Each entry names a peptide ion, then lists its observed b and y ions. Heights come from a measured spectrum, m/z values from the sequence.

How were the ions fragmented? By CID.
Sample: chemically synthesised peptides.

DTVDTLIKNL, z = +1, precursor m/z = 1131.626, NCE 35
374.240 : 2400 y3 / 431.177 : 800 b4 / 487.324 : 2300 y4 / 532.225 : 1100 b5 / 600.408 : 1801 y5 / 645.309 : 6602 b6 / 701.456 : 3101 y6 / 758.393 : 8398 b7 /
816.483 : 1000 y7 / 886.488 : 1200 b8 / 915.551 : 1000 y8 / 1000.531 : 10000 b9 / 1016.599 : 3101 y9

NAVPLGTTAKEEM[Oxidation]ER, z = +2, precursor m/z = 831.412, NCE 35
285.156 : 900 b3 / 304.162 : 100 y2 / 580.240 : 400 y4 / 584.269 : 200 y10^2+ / 689.338 : 10000 y12^2+ / 709.282 : 600 y5 / 738.872 : 1300 y13^2+ / 774.390 : 400 y14^2+ /
908.414 : 500 y7 / 953.541 : 200 b10 / 1009.462 : 300 y8 / 1082.584 : 100 b11 / 1110.510 : 300 y9 / 1167.531 : 800 y10 / 1211.627 : 200 b12 / 1377.668 : 6401 y12 /
1487.705 : 100 b14

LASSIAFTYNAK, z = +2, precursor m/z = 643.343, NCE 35
185.128 : 100 b2 / 272.160 : 200 b3 / 332.193 : 600 y3 / 359.193 : 400 b4 / 472.277 : 1801 b5 / 495.256 : 1600 y4 / 507.766 : 500 y9^2+ / 543.314 : 1100 b6 /
551.282 : 700 y10^2+ / 586.801 : 200 y11^2+ / 596.304 : 2100 y5 / 690.382 : 400 b7 / 743.372 : 5200 y6 / 791.430 : 300 b8 / 814.409 : 10000 y7 / 927.493 : 1200 y8 /
954.493 : 200 b9 / 1014.525 : 600 y9 / 1068.536 : 200 b10 / 1101.557 : 1801 y10 / 1139.573 : 200 b11 / 1172.595 : 100 y11

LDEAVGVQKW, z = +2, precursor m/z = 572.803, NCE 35
205.097 : 1500 y1 / 229.118 : 1400 b2 / 333.192 : 1899 y2 / 358.161 : 800 b3 / 358.708 : 200 y6^2+ / 429.198 : 1899 b4 / 458.748 : 500 y8^2+ / 461.251 : 2500 y3 /
470.759 : 100 b9^2+ / 516.261 : 200 y9^2+ / 528.266 : 3501 b5 / 560.319 : 1100 y4 / 585.288 : 400 b6 / 617.341 : 10000 y5 / 684.356 : 2400 b7 / 716.409 : 3000 y6 /
787.446 : 1500 y7 / 812.415 : 1801 b8 / 916.489 : 1801 y8 / 940.510 : 3899 b9 / 1031.516 : 400 y9

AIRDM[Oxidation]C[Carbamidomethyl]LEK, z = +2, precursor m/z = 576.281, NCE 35
341.230 : 2500 b3 / 456.257 : 6250 b4 / 503.228 : 10000 b8^2+ / 696.305 : 5000 y5 / 763.323 : 1250 b6 / 811.332 : 1250 y6 / 876.407 : 5000 b7 / 1005.449 : 10000 b8

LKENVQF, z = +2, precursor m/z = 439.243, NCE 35
166.086 : 5498 y1 / 242.186 : 1600 b2 / 243.140 : 200 b4^2+ / 292.674 : 200 b5^2+ / 294.145 : 2200 y2 / 356.703 : 3501 b6^2+ / 371.229 : 400 b3 / 393.213 : 600 y3 /
485.272 : 600 b4 / 507.256 : 300 y4 / 584.340 : 3601 b5 / 636.299 : 1700 y5 / 712.399 : 10000 b6 / 764.394 : 600 y6

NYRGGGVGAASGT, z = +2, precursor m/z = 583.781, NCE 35
264.119 : 1053 y3 / 335.156 : 1578 y4 / 416.707 : 526 b9^2+ / 434.215 : 1053 b3 / 445.228 : 2632 y11^2+ / 452.225 : 2106 b10^2+ / 463.215 : 2632 y6 / 495.741 : 10000 b11^2+ /
524.252 : 7896 b12^2+ / 548.258 : 526 b5 / 562.283 : 526 y7 / 605.279 : 526 b6 / 704.347 : 6313 b7 / 733.348 : 1053 y10 / 761.369 : 1578 b8 / 832.406 : 7368 b9 /
903.443 : 10000 b10 / 990.475 : 2632 b11

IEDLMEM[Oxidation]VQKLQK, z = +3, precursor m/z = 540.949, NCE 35
243.134 : 800 b2 / 358.161 : 200 b3 / 445.760 : 100 y7^2+ / 510.281 : 300 y8^2+ / 575.802 : 500 y9^2+ / 632.344 : 800 y10^2+ / 689.857 : 10000 y11^2+ / 754.378 : 3301 y12^2+